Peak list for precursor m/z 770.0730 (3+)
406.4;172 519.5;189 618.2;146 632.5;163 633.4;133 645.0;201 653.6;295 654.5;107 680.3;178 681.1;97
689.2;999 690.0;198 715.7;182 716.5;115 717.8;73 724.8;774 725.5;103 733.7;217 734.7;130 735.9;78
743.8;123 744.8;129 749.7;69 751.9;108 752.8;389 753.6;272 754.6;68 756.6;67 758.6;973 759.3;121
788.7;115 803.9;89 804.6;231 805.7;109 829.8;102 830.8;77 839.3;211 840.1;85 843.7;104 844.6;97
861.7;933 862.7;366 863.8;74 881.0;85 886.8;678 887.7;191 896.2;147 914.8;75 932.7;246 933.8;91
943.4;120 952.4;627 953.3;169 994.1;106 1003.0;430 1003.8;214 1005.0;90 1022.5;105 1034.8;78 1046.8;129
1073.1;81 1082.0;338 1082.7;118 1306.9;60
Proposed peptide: not identified
Neutral mass: 2307.197 Da

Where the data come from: Origin (species): Selaginella moellendorffii. The peptides result from digestion with trypsin. Instrument used: Orbitrap Fusion Lumos. MS2 resolution: low (0.5 m/z tolerance).